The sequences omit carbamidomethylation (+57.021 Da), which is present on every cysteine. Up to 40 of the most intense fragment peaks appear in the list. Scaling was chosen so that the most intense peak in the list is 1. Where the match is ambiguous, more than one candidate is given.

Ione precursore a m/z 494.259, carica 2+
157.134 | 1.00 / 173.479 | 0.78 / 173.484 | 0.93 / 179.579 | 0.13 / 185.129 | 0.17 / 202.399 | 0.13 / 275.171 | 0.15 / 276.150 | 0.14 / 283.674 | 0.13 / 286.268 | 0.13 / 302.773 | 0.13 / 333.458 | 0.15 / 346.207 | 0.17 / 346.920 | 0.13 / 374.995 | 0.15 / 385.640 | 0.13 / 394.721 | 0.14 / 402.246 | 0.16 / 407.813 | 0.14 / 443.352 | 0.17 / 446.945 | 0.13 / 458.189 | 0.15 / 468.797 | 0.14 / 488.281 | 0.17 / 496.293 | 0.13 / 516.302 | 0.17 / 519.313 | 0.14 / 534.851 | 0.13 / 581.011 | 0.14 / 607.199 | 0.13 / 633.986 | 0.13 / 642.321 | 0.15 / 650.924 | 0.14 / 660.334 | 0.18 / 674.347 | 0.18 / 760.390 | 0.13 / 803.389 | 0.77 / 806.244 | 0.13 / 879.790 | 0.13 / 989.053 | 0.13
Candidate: AIEDAAAAGAK
Assignment confidence: very high, 99%
Formula: C41H70N12O16
Theoretical neutral mass: 986.5033 Da
Matched intensity: 30%
Backbone bonds with an ion: 5 of 10
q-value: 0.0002
Source protein: CN hydrolase domain-containing protein (CHLRE_11g467717v5, A0A2K3D7T0)
Position in protein: 78-88
Observed mass: 986.503 Da
Ions assigned:
- 157.134: a2
- 803.389: y9
- 674.347: y8
- 185.129: b2
- 346.207: y4
- 488.281: y6
- 275.171: y3

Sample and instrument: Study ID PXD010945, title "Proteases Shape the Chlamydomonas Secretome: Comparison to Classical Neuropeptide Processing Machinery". The biological material was derived from Chlamydomonas reinhardtii. Sample details: material: soluble secretome of mating gametes; extract: SDS-PAGE gel slice, tryptic digest. Peptides were generated by digestion with trypsin. Instrument and fragmentation method: Orbitrap Fusion, HCD.